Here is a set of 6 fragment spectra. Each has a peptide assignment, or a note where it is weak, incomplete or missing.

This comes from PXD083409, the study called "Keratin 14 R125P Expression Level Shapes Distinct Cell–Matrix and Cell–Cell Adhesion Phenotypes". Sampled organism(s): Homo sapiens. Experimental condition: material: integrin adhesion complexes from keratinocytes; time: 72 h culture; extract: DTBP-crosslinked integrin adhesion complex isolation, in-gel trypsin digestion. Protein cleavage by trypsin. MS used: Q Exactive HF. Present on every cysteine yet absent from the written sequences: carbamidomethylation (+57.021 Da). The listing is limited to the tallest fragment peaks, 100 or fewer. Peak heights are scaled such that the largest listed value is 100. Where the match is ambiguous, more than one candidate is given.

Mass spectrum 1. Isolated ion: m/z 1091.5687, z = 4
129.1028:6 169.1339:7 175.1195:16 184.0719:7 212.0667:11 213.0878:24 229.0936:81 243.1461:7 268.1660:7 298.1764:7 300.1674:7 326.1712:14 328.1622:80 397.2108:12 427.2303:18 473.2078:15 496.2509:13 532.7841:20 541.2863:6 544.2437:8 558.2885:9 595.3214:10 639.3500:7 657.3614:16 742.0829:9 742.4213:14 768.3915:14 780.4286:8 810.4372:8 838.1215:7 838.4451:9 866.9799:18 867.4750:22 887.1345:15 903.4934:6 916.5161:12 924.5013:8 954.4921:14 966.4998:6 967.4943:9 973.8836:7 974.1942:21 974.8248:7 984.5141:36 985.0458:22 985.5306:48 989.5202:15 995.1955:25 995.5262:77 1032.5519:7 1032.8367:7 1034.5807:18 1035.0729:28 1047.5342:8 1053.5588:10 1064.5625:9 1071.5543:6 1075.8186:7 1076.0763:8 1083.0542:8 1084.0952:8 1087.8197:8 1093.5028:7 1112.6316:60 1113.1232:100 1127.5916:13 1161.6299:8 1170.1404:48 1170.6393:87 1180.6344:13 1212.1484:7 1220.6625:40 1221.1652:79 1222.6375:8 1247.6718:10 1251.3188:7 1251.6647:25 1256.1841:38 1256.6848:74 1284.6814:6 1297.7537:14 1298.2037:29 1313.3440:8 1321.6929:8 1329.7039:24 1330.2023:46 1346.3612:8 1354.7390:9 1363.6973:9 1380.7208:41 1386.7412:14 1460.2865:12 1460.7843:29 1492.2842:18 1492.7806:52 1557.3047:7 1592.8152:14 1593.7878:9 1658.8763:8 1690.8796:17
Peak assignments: 1170.64 -> y21 2+ M+1, 229.09 -> b2, 328.16 -> b3, 1221.17 -> y22 2+ M+1, 995.53 -> y27 3+ M+1, 1256.68 -> y23 2+ M+1, 1112.63 -> y20 2+, 1492.78 -> y27 2+ M+1, 1170.14 -> y21 2+, 1330.20 -> y24 2+ M+1, 1380.72 -> b13, 1220.66 -> y22 2+, 1256.18 -> y23 2+, 984.51 -> b9, 1460.78 -> y27-CH4SO 2+ M+1, 995.20 -> y27 3+, 1251.66 -> b12, 213.09 -> int PD, 1329.70 -> y24 2+, 985.05 -> y17 2+, 867.48 -> y15 2+ M+1, 532.78 -> y9 2+, 1492.28 -> y27 2+, 1034.58 -> y18 2+, 866.98 -> y15 2+, 427.23 -> b4, 175.12 -> y1, 473.21 -> int PDIM(+15.99), 742.42 -> y20 3+ M+1, 326.17 -> int EPV, 1592.82 -> b15, 1180.63 -> b11, 496.25 -> b5-H2O, 916.52 -> y16 2+, 1460.29 -> y27-CH4SO 2+, 397.21 -> int EPVA, 212.07 -> b2-NH3, 1247.67 -> y23-NH3 2+, 595.32 -> b6-H2O, 838.45 -> b8-NH3, 1363.70 -> b13-NH3, 742.08 -> y20 3+, 1064.56 -> y9, 1161.63 -> y21-NH3 2+, 1047.53 -> y9-NH3, 780.43 -> y21 3+, 810.44 -> y14 2+, 544.24 -> int PDIM(+15.99)A, 924.50 -> y25 3+, 300.17 -> a3, 268.17 -> int PVA, 243.15 -> int NK, 1212.15 -> y22-NH3 2+, 966.50 -> b9-H2O, 541.29 -> b10 2+
What it could be:
- NNVVSVNKEPVAEPDIM(+15.99)ATN(+0.98)GVVHVITNVLQPPANRPQER	90%
Elemental formula: C187H308N56O62S | Calculated mass: 4362.2390 Da | Mass error: +1.5 ppm | Bond coverage: 21 of 39 | Species: Homo sapiens | Order taken from the database: S5-E9, P14-D15, G21-V22, T27-Q31, P32-E39

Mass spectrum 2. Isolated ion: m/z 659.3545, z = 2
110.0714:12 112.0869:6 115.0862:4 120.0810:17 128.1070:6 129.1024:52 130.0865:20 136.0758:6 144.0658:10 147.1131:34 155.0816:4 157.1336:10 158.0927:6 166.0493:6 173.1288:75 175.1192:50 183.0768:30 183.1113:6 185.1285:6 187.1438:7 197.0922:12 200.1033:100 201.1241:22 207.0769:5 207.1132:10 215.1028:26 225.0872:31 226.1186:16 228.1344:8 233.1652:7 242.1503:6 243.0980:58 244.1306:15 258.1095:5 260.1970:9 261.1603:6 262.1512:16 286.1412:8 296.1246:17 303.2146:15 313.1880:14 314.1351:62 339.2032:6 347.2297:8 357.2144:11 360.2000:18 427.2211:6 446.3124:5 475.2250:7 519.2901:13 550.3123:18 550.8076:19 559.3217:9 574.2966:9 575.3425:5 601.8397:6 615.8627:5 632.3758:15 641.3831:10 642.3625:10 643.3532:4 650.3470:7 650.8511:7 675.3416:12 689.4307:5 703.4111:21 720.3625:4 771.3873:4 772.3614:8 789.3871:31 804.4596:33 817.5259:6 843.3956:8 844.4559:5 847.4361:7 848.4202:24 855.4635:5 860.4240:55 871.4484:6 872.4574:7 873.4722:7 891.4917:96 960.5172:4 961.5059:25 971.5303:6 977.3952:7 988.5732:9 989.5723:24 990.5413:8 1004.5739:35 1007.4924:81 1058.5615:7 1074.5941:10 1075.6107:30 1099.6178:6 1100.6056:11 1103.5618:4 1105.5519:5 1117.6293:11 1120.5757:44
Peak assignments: 891.49 -> y8, 314.14 -> b3, 243.10 -> b2, 175.12 -> y1, 1004.57 -> y9, 804.46 -> y7, 225.09 -> b2-H2O, 1075.61 -> y10, 215.10 -> a2, 703.41 -> y6, 296.12 -> b3-H2O, 632.38 -> y5, 303.21 -> y2, 519.29 -> y4, 144.07 -> a1, 286.14 -> a3, 650.85 -> prec-H2O 2+ M+1, 650.35 -> prec-H2O 2+, 427.22 -> b4, 158.09 -> y1-NH3, 112.09 -> Imm-R-NH3
What it could be:
- (+42.01)-EAALSTALSEKR	70%
- other	30%

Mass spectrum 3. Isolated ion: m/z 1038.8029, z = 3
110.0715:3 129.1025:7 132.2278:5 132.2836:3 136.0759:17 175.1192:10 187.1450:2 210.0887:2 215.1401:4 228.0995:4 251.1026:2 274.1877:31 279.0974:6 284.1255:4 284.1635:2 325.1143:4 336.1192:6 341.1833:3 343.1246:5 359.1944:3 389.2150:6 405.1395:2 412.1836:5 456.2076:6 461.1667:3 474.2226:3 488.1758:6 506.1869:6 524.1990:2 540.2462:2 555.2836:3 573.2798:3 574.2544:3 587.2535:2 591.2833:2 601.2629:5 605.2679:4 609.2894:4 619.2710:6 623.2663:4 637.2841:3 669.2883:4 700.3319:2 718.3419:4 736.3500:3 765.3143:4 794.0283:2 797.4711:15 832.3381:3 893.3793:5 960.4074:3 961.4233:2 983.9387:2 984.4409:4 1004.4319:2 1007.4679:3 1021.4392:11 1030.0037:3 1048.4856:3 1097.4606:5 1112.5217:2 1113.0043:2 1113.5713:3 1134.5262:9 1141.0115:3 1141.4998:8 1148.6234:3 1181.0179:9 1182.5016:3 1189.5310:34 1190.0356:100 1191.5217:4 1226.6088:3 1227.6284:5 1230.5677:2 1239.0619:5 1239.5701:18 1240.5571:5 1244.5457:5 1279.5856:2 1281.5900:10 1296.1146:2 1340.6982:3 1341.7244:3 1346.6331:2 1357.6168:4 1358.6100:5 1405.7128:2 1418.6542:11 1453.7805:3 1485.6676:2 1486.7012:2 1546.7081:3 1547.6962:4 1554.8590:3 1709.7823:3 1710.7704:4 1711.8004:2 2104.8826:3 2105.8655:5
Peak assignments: 1190.04 -> y20 2+ M+1, 1189.53 -> y20 2+, 274.19 -> y2, 1239.57 -> y21 2+ M+1, 136.08 -> Imm-Y, 1021.44 -> y8, 1418.65 -> y11, 175.12 -> y1, 1281.59 -> y10, 1181.02 -> y20-NH3 2+, 1134.53 -> y9, 506.19 -> b5-H2O, 389.22 -> y3, 279.10 -> b2, 336.12 -> b3, 619.27 -> b6-H2O, 1239.06 -> y21 2+, 893.38 -> y7, 412.18 -> int PGEQ, 718.34 -> b7-H2O, 609.29 -> a6, 765.31 -> y6, 284.13 -> int PGE, 984.44 -> y16 2+ M+1, 637.28 -> b6, 1709.78 -> y13, 1546.71 -> y12, 1141.01 -> y19 2+, 359.19 -> int GSTI, 736.35 -> b7, 110.07 -> Imm-H, 251.10 -> a2, 405.14 -> b4-H2O, 983.94 -> y16 2+, 524.20 -> b5, 540.25 -> int PGEQGA
What it could be:
- YDGSTIVPGEQGAEYQHFIQQCTDDVR selected as M+1	85%
- other	15%
Elemental formula: C133H197N37O48S | Calculated mass: 3112.3832 Da | Bond coverage: 18 of 26 | Species: Homo sapiens | Order taken from the database: Y1-D2, S4-T5, G9-Q11, G12-E14, C22-D24

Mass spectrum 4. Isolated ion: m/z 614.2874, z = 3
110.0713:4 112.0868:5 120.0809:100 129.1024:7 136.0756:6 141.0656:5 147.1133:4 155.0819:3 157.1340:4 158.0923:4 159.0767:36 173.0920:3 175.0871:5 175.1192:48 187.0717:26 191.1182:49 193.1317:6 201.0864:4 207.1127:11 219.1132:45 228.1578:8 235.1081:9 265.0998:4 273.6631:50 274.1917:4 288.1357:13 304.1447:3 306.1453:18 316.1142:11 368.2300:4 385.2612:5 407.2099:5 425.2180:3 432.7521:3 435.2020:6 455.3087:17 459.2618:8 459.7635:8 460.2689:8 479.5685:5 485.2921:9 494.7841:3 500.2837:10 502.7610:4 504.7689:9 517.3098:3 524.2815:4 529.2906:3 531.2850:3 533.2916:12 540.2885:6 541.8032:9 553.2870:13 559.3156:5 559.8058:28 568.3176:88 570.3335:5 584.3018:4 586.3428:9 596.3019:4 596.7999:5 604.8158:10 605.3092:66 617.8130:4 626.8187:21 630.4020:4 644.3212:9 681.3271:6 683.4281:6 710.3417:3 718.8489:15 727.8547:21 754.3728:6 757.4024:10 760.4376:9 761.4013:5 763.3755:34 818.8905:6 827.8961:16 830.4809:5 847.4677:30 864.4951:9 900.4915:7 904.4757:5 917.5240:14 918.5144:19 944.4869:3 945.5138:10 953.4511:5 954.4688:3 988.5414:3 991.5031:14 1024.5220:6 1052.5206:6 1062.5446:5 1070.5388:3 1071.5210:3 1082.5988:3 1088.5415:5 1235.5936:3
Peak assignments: 120.08 -> Imm-F, 175.12 -> y1, 159.08 -> a2, 763.38 -> y12 2+, 187.07 -> b2, 727.85 -> y11 2+, 626.82 -> y10 2+, 827.90 -> y13 2+, 718.85 -> y11-H2O 2+, 553.29 -> y9 2+, 316.11 -> b3, 754.37 -> y12-H2O 2+, 818.89 -> y13-H2O 2+, 112.09 -> Imm-R-NH3, 1088.54 -> y9-NH3, 502.76 -> y8 2+, 158.09 -> y1-NH3, 617.81 -> y10-H2O 2+, 531.29 -> y4, 1235.59 -> y10-NH3
What it could be:
- DAEAW(+15.99)FTSRTEELNR	90%
Elemental formula: C78H117N23O29 | Calculated mass: 1839.8388 Da | Mass error: +0.9 ppm | Bond coverage: 8 of 14 | Species: Homo sapiens | Order taken from the database: D1-A2, S8-E11, E12-N14

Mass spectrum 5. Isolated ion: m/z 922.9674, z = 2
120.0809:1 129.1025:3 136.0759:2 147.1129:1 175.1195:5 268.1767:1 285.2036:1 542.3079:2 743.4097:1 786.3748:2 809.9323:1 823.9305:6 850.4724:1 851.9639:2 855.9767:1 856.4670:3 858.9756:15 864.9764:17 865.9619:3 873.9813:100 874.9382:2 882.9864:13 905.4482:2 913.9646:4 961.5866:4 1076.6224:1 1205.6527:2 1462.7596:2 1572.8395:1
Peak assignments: 873.98 -> prec-H3PO4 2+, 175.12 -> y1, 961.59 -> y8, 913.96 -> prec-H2O 2+, 786.37 -> b7-H3PO4, 1462.76 -> y13-H3PO4, 1205.65 -> y10, 542.31 -> b5-H3PO4, 136.08 -> Imm-Y, 809.93 -> y14-H3PO4 2+, 1076.62 -> y9, 268.18 -> b2-NH3, 285.20 -> b2, 1572.84 -> b14-H3PO4
What it could be:
- KRT(+79.97)SSEDNLYLAVLR	35%
- KRTSS(+79.97)EDNLYLAVLR	30%
- KRTS(+79.97)SEDNLYLAVLR	25%
Species: Homo sapiens

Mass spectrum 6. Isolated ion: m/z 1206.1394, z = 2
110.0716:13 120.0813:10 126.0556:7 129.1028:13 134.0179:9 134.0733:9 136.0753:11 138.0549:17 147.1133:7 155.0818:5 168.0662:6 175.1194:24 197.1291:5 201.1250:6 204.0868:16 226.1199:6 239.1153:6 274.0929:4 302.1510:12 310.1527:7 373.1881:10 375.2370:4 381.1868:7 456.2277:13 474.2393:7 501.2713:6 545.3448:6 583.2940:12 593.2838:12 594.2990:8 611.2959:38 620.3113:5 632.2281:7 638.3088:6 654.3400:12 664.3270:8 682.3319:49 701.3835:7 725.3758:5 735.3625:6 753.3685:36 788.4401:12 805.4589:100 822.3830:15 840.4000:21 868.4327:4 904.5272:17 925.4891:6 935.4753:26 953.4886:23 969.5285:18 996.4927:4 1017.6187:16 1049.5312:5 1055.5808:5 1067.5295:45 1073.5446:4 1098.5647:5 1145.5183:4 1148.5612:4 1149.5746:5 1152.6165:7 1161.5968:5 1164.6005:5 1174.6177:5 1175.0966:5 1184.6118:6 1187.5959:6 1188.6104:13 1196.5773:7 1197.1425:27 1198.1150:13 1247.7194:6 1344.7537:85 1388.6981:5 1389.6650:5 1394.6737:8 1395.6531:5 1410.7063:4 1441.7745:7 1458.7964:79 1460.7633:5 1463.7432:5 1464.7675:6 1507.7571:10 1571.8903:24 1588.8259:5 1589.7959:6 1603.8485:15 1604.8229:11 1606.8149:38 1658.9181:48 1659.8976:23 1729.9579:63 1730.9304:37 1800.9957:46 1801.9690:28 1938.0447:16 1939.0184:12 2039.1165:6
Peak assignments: 805.46 -> y7, 1344.75 -> y12, 1458.80 -> y13, 1729.96 -> y16, 682.33 -> b7, 1658.92 -> y15, 1801.00 -> y17, 1067.53 -> b11, 611.30 -> b6, 1606.81 -> b16, 753.37 -> b8, 1197.14 -> prec-H2O 2+, 935.48 -> b10-H2O, 175.12 -> y1, 1571.89 -> y14, 953.49 -> b10, 840.40 -> b9, 969.53 -> y18 2+, 904.53 -> y8, 1938.04 -> y18, 1017.62 -> y9, 822.38 -> b9-H2O, 456.23 -> b5-H2O, 110.07 -> Imm-H, 788.44 -> y7-NH3, 654.34 -> a7, 593.28 -> b6-H2O, 302.15 -> b3, 136.08 -> Imm-Y, 1507.76 -> b15, 120.08 -> Imm-F, 373.19 -> b4, 664.33 -> b7-H2O, 1394.67 -> b14, 474.24 -> b5, 310.15 -> int ATH, 1441.77 -> y13-NH3, 381.19 -> int ATHA, 1247.72 -> y11, 925.49 -> a10, 2039.12 -> y19, 545.34 -> y5, 201.13 -> int SI, 239.12 -> int TH, 1589.80 -> b16-NH3, 735.36 -> b8-H2O, 1049.53 -> b11-H2O, 1588.83 -> b16-H2O, 725.38 -> a8, 1055.58 -> y20 2+, 197.13 -> int VP, 155.08 -> b2, 375.24 -> y3
What it could be:
- PGFATHAASINPTELVPYGLSLR	99%
Elemental formula: C110H171N29O32 | Calculated mass: 2410.2645 Da | Mass error: -0.1 ppm | Bond coverage: 17 of 22 | Species: Homo sapiens | Order taken from the database: P1-G2, T13-E14, P17-Y18, G19-L20, S21-L22